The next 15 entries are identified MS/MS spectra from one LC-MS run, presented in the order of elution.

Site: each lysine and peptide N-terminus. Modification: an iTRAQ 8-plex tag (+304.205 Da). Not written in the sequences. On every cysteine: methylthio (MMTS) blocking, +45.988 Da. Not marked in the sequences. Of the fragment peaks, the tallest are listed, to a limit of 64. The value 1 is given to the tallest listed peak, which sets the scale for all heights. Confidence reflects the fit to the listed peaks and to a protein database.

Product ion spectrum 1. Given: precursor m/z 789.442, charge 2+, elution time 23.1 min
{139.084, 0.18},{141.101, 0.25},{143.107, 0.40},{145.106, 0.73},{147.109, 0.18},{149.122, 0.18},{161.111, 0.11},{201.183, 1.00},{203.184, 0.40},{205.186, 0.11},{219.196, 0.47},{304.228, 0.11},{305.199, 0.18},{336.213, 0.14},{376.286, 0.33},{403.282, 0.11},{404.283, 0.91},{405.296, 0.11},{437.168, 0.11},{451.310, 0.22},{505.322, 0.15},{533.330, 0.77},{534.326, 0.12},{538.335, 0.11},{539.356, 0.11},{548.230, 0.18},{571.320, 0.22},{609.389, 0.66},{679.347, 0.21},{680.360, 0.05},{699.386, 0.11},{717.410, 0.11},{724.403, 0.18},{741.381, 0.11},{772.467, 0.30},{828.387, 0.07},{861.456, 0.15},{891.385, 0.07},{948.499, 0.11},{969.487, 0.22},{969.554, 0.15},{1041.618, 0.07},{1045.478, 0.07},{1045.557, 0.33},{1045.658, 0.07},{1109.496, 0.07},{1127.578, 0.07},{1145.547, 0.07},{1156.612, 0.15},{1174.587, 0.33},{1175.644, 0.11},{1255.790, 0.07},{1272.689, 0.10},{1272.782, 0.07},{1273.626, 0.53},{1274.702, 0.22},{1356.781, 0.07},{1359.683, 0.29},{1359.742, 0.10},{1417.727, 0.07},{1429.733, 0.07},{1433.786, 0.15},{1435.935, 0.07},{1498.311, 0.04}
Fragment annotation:
y1 +K: 451.310
y3 +AS: 609.389
y4 +D: 724.403
y5 +H: 861.456
y6 +S: 948.499
y7 +P: 1045.557
y8 +E: 1174.587
b1 +V: 404.283
b2 +E: 533.330
b4 +PS: 717.410
b6 +HD: 969.487
b8 +AS: 1127.578
y8-18: 1156.612
b4-18: 699.386
a1: 376.286
a2: 505.322
Proposed sequence: VEPSHDASK, probability 0.99

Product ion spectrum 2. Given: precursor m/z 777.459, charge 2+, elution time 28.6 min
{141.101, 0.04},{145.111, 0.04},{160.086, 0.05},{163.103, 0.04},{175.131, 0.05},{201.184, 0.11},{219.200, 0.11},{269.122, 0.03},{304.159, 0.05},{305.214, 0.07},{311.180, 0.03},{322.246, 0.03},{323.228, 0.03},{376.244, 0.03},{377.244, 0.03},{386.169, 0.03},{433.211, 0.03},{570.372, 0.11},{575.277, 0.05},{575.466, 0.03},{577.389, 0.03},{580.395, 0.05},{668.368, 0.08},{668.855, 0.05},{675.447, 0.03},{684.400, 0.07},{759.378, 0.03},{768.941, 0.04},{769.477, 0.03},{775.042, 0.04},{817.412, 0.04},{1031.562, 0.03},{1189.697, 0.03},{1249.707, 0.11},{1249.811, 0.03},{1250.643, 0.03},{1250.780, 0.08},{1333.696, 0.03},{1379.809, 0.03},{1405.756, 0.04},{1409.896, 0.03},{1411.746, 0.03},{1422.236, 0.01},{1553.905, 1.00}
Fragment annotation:
y2 +ER: 304.159
y3 +E: 433.211
y5 +AA: 575.277
y7 +LE: 817.412
b6: 1250.780
b7 +E: 1379.809
precursor-17^2: 768.941
intact tag: 305.214
Proposed sequence: KLEAAEER, probability 0.90

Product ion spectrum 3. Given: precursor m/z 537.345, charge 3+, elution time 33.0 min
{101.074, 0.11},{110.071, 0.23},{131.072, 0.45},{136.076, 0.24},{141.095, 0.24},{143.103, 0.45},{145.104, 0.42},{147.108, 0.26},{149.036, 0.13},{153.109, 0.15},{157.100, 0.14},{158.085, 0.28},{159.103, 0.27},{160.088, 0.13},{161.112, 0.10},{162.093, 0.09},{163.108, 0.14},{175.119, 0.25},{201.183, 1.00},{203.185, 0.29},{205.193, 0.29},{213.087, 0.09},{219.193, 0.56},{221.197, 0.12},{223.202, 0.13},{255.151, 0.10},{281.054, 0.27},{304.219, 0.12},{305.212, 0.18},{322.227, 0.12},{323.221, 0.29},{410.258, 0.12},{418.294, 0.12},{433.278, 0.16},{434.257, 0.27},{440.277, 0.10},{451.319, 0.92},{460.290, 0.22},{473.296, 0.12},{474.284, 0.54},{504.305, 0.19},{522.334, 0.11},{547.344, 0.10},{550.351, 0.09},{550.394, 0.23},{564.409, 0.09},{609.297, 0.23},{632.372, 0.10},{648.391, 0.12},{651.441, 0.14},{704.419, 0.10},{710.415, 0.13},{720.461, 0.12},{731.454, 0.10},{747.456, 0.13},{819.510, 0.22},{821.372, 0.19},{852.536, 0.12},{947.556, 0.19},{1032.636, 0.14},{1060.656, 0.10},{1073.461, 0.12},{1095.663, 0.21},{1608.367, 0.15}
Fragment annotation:
y1 +K: 451.319
y2 +V: 550.394
b5: 819.510
b5^2: 410.258
b6^2 +Q: 474.284
b7 +L: 1060.656
b3-17: 632.372
Proposed sequence: RSTVAQLVK, probability 0.95

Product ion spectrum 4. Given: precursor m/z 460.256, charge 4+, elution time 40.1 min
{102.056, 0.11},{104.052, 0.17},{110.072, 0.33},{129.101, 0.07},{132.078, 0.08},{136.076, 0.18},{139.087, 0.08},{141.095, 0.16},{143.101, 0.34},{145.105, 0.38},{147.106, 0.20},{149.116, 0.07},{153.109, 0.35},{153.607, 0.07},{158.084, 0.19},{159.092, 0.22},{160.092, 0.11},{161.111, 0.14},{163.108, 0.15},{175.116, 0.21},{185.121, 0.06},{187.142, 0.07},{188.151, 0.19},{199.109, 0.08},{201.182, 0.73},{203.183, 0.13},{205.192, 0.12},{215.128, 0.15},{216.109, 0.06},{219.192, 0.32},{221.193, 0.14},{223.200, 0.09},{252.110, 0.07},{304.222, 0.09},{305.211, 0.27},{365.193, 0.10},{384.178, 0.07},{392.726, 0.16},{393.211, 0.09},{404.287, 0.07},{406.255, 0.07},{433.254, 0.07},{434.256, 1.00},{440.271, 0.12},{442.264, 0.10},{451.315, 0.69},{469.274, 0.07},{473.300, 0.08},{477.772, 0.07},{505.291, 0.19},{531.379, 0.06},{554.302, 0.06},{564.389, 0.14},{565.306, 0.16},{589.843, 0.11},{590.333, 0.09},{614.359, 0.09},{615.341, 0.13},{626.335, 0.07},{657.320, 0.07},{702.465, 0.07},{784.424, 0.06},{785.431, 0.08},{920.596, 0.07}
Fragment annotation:
y1 +K: 451.315
b1 +E: 434.256
b2 +M: 565.306
a1: 406.255
internal LNH: 365.193
immonium E: 102.056
immonium M: 104.052
immonium H: 110.072
intact tag: 305.211
Proposed sequence: EMEDTLNHLK, probability 0.90

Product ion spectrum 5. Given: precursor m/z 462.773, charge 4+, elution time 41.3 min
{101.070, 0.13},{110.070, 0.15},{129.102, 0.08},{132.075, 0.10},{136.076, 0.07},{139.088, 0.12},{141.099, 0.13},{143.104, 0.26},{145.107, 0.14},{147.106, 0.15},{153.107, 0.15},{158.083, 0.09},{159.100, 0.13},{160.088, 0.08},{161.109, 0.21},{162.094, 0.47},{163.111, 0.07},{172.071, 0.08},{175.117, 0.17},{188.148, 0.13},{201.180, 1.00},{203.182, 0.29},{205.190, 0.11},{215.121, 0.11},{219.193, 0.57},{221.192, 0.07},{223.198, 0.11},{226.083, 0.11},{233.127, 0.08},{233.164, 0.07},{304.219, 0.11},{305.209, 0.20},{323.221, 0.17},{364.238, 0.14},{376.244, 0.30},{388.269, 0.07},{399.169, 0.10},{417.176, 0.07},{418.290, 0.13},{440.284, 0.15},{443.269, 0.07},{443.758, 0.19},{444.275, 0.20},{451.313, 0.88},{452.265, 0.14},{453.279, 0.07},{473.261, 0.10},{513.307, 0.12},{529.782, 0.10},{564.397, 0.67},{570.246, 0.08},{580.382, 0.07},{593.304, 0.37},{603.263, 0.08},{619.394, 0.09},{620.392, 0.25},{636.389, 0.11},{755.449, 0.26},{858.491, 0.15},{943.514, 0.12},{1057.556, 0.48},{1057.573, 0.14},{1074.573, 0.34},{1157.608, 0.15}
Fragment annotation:
y1 +K: 451.313
y2 +L: 564.397
b3 +RFF: 755.449
b4^2 +M: 443.758
b5 +G: 943.514
b6 +N: 1057.556
b7^2 +Q: 593.304
a2: 580.382
immonium Q: 101.070
Proposed sequence: RFFMGNQVLK, probability 0.99

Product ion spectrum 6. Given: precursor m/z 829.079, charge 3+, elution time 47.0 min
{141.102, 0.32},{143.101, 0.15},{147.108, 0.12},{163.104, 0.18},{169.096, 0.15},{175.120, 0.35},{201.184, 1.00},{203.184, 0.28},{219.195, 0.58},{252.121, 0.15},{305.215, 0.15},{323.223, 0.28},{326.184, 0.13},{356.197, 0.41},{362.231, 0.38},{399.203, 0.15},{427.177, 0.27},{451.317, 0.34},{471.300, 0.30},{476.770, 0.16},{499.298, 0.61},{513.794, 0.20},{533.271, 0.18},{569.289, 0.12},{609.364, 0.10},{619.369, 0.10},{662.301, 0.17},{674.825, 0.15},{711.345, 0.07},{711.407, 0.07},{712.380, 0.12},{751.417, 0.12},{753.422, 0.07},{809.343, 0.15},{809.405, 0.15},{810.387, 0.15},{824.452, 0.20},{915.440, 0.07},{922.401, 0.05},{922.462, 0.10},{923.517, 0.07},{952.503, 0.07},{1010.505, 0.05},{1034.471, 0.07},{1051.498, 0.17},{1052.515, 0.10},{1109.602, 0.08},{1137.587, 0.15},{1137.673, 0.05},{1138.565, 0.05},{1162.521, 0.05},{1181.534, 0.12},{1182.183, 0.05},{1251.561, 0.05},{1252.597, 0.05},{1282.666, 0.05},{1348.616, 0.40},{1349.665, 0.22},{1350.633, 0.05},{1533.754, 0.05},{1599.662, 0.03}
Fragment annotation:
y1 +R: 175.120
y5: 533.271
y6 +E: 662.301
y8 +IF: 922.462
y9 +E: 1051.498
y11 +AE: 1251.561
y12 +P: 1348.616
y12^2: 674.825
b1 +G: 362.231
b2 +H: 499.298
b4^2 +PD: 356.197
b5 +L: 824.452
b6 +Q: 952.503
b6^2: 476.770
b8 +GQ: 1137.587
b8^2: 569.289
y9-17: 1034.471
y10-18: 1162.521
a2: 471.300
a8: 1109.602
internal PAEE: 427.177
Proposed sequence: GHPDLQGQPAEEIFESVGDR, probability 0.99

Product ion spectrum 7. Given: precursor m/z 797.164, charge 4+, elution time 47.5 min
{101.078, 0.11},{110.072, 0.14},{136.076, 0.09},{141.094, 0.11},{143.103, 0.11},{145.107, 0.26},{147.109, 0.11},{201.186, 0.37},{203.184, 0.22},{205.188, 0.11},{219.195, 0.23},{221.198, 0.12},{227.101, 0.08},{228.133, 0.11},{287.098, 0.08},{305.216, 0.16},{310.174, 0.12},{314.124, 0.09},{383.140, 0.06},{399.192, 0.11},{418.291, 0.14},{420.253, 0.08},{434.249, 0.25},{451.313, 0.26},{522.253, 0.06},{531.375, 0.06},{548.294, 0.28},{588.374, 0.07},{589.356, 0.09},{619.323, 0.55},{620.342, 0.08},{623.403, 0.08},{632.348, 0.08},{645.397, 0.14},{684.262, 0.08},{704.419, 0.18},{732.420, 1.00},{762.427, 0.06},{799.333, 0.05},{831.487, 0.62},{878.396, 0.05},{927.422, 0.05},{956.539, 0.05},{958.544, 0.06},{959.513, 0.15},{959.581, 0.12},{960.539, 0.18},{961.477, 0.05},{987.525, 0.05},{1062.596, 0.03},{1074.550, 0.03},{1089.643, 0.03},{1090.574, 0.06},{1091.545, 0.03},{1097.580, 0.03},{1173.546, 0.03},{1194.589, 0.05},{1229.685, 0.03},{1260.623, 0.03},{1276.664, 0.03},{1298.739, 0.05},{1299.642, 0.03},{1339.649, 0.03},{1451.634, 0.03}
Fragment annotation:
y1 +K: 451.313
y2 +H: 588.374
y3 +G: 645.397
b1 +E: 434.249
b2 +N: 548.294
b3 +A: 619.323
b4 +L: 732.420
b5 +V: 831.487
b7 +QM: 1090.574
b9 +AD: 1276.664
b22^2: 1299.642
a4: 704.419
internal VQ: 228.133
internal DGN: 287.098
immonium H: 110.072
Proposed sequence: ENALVQMADGNQAQLAMSHLNGHK, probability 0.90

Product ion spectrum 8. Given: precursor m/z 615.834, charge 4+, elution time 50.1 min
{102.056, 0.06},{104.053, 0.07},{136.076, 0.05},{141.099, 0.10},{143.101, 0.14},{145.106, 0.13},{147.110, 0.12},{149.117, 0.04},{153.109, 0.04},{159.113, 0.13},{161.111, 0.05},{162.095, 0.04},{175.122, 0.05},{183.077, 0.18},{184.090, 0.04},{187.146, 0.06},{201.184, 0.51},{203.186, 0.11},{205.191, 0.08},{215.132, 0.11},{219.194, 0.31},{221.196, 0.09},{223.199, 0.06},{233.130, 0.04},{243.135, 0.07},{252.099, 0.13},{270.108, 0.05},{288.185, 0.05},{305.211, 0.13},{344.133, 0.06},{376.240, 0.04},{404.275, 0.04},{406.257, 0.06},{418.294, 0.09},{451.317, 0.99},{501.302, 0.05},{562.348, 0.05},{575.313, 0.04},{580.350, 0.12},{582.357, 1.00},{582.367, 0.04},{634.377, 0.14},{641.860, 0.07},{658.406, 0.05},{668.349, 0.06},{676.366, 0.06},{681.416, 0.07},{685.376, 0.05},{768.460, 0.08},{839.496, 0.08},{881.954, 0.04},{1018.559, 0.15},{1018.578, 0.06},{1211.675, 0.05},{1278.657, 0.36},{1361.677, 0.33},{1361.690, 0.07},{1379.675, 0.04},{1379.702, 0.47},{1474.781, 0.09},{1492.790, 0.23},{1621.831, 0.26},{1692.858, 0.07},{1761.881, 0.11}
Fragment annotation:
y1 +K: 451.317
y2 +M: 582.357
y3 +V: 681.416
y4 +S: 768.460
y5 +A: 839.496
b1 +T: 406.257
b6: 1018.559
b7^2 +M: 575.313
b8 +E: 1278.657
b9 +T: 1379.702
b10 +I: 1492.790
b11 +E: 1621.831
b12 +A: 1692.858
b9-18: 1361.690
b10-18: 1474.781
b13-18: 1761.881
b13-17^2: 881.954
internal IE: 243.135
immonium E: 102.056
immonium M: 104.053
intact tag: 305.211
Proposed sequence: TIRPMDMETIEASVMK, probability 0.99

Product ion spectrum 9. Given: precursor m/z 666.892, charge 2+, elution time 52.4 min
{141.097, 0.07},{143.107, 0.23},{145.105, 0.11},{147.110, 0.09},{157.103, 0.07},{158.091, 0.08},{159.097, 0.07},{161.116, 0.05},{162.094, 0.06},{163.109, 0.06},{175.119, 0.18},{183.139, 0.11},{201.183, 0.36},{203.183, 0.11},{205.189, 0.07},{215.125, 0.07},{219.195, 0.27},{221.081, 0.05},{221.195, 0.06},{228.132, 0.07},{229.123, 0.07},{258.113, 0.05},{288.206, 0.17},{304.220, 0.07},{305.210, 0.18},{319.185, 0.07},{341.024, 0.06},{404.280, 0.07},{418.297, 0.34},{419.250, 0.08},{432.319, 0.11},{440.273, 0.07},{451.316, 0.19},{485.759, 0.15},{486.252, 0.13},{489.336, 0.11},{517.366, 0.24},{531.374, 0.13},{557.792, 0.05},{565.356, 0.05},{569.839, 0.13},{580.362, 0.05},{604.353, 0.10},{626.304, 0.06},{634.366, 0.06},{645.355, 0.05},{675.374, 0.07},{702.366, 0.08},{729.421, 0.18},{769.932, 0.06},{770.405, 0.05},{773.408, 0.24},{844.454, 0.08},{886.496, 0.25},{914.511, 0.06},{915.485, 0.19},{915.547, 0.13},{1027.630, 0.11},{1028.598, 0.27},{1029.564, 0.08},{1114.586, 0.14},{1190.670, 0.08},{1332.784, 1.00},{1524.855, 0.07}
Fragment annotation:
y1 +R: 175.119
y2 +L: 288.206
y6: 729.421
y7 +D: 844.454
y8 +A: 915.485
b1 +L: 418.297
b2 +A: 489.336
b3 +D: 604.353
y1-17: 158.091
precursor: 1332.784
intact tag: 305.210
Proposed sequence: LADALQELR, probability 0.99

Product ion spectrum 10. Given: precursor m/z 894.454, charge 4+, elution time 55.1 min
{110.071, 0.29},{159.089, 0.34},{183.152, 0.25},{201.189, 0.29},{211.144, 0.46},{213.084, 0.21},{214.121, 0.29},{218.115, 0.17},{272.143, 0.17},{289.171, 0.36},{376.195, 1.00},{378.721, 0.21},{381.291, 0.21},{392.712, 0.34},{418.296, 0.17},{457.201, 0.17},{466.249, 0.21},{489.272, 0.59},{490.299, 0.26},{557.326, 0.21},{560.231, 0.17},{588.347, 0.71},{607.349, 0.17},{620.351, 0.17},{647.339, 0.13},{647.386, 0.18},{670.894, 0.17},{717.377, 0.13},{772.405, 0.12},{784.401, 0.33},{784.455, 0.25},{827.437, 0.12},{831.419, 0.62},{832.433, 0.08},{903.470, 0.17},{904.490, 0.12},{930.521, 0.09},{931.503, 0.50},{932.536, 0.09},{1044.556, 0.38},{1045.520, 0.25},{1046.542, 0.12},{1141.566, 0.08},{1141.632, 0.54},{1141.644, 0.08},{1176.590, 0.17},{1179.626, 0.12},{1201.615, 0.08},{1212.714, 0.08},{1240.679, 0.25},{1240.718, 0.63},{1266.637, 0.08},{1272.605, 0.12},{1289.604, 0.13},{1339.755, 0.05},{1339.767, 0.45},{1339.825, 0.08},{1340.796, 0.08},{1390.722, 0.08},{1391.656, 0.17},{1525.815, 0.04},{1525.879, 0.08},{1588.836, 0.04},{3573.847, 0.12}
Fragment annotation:
y3 +SNR: 376.195
y4 +I: 489.272
y5 +V: 588.347
y6 +E: 717.377
y7 +N: 831.419
y9 +NV: 1044.556
y11 +NM: 1289.604
b1 +L: 418.296
b4^2 +NDH: 392.712
b5 +F: 931.503
b5^2: 466.249
b7 +PL: 1141.632
b8 +V: 1240.718
b9 +V: 1339.767
y11-17: 1272.605
internal PL: 211.144
internal NVNE: 457.201
immonium H: 110.071
immonium W: 159.089
Proposed sequence: LNDHFPLVVWQTGSGTQTNMNVNEVISNR, probability 0.90

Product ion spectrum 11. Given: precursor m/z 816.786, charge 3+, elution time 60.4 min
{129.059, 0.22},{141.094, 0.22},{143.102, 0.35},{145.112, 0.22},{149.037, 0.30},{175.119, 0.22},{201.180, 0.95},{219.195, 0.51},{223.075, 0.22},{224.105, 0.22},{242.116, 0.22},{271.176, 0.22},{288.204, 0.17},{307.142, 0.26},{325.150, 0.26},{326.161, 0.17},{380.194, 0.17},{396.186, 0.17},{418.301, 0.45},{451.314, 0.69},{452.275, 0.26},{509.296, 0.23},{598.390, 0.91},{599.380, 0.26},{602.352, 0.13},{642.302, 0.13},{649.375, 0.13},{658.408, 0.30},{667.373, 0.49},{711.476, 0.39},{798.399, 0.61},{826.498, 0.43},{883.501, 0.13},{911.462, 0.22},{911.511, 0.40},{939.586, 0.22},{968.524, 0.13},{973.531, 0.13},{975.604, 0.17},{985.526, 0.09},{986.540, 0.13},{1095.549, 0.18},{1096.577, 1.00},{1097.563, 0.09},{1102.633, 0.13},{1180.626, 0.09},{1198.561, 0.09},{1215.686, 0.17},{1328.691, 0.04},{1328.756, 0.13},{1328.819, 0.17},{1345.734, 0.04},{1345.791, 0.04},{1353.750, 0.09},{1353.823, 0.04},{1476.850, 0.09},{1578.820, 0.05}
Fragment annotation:
y1 +K: 451.314
y2 +F: 598.390
y3 +L: 711.476
y4 +D: 826.498
y5 +L: 939.586
b1 +F: 452.275
b3 +TN: 667.373
b4 +M: 798.399
b5 +L: 911.511
b6 +G: 968.524
b7 +Q: 1096.577
a5: 883.501
internal PGS-18: 224.105
internal PGS: 242.116
Proposed sequence: FTNMLGQPGSTALDLFK, probability 0.99

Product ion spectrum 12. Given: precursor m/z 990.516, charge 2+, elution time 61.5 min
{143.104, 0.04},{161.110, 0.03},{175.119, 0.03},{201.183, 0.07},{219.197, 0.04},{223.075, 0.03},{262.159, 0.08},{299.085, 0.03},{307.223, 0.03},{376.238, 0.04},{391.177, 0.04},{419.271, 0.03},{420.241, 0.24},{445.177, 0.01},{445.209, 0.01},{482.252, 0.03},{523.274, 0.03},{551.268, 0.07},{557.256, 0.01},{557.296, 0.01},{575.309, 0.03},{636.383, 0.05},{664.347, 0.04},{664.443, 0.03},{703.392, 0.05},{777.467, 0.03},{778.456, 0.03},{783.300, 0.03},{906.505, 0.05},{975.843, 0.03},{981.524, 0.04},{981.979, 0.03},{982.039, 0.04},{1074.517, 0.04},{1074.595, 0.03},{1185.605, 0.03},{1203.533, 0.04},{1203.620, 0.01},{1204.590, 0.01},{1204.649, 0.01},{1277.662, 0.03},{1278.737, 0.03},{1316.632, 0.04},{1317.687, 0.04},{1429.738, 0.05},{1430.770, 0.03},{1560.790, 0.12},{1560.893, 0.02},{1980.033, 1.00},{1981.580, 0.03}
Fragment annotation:
y1 +R: 175.119
y5: 575.309
y12: 1429.738
y13 +M: 1560.790
b1 +D: 420.241
b5: 906.505
b8 +LEE: 1277.662
y4-17: 445.209
y5-18: 557.296
precursor-18^2: 981.524
precursor: 1980.033
Proposed sequence: DMLLELEEQLAESR, probability 0.90

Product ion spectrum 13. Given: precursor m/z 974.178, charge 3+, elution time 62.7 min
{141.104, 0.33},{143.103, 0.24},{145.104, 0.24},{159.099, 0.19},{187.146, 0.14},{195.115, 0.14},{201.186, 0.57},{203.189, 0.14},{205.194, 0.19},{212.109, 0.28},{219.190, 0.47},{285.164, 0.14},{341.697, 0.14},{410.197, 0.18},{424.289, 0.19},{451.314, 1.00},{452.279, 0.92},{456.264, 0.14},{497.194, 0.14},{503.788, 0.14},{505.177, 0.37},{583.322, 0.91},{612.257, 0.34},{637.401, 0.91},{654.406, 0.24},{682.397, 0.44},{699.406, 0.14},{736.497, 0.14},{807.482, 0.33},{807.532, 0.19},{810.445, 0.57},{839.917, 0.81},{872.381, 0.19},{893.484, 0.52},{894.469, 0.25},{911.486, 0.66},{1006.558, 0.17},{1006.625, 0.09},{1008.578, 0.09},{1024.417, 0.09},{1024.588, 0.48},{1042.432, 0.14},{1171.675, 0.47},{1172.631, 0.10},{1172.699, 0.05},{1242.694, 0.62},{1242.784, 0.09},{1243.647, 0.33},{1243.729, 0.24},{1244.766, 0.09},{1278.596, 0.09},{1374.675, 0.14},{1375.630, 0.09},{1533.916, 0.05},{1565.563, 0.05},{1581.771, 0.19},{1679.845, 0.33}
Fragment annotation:
y1 +K: 451.314
y2 +W: 637.401
y11: 1581.771
y12^2 +P: 839.917
b1 +F: 452.279
b2 +M: 583.322
b3 +V: 682.397
b4 +Q: 810.445
b5 +T: 911.486
b6 +I: 1024.588
b8 +FA: 1242.694
b5-18: 893.484
b5-17: 894.469
b6-18: 1006.558
a1: 424.289
a3: 654.406
internal PPNTSD: 612.257
Proposed sequence: FMVQTIFAPPNTSDMEAVWK, probability 0.99

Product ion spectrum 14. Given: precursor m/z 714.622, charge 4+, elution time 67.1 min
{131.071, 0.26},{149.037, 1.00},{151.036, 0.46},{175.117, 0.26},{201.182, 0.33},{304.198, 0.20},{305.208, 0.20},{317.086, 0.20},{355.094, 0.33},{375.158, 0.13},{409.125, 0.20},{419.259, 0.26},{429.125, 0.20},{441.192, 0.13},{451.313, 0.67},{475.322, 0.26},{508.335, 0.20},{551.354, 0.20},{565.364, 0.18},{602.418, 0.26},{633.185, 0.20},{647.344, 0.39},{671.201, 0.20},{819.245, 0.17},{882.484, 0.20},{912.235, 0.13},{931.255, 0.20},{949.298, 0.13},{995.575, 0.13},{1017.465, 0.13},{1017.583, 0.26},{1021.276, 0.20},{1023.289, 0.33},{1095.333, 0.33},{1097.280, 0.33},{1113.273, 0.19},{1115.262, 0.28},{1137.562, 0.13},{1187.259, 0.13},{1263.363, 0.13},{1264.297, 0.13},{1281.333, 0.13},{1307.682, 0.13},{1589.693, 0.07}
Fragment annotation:
y1 +K: 451.313
y2 +N: 565.364
y5 +TSE: 882.484
y6 +L: 995.575
b1 +N: 419.259
b3 +NN: 647.344
Proposed sequence: NNNIDAAIENIENMLTSENK, probability 0.90

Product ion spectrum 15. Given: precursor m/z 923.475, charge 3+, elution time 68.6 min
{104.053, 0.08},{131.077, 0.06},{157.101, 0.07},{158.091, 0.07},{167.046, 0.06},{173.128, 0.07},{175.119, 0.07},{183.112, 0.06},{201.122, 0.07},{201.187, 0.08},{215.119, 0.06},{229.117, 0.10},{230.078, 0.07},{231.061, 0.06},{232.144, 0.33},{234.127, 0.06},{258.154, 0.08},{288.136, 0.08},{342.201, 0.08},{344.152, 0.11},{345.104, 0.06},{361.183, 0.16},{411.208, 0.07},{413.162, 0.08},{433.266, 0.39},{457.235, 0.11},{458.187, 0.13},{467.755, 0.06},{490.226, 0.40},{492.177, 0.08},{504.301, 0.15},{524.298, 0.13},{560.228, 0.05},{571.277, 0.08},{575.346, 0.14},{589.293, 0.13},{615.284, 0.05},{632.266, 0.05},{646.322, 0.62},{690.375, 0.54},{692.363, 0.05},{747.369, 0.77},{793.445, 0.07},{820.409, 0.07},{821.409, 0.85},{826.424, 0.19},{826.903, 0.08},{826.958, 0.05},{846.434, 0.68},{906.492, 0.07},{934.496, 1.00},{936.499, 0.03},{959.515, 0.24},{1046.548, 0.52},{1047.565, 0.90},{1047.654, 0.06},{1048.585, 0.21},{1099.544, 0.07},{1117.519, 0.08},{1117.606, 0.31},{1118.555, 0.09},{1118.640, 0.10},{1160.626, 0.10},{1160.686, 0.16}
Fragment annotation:
y1 +R: 175.119
y2 +G: 232.144
y3 +E: 361.183
y4 +E: 490.226
y5 +V: 589.293
y6 +G: 646.322
y7 +T: 747.369
y8 +V: 846.434
y9 +I: 959.515
y10 +S: 1046.548
y11 +A: 1117.606
b1 +Q: 433.266
b2 +A: 504.301
b3 +A: 575.346
b4 +D: 690.375
b5 +M: 821.409
b6 +I: 934.496
b7 +L: 1047.565
b8 +L: 1160.686
y1-17: 158.091
y3-17: 344.152
y5-18: 571.277
internal SI-28: 173.128
internal SI-18: 183.112
internal SI: 201.122
internal LD: 229.117
internal DN: 230.078
internal DD: 231.061
internal LLD: 342.201
internal DDN: 345.104
internal LDDN: 458.187
immonium M: 104.053
Proposed sequence: QAADMILLDDNFASIVTGVEEGR, probability 0.99

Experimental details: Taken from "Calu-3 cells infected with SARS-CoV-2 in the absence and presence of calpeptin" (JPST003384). Sample origin: Homo sapiens. Protease for the digest: trypsin. Analysis was carried out on TripleTOF 5600.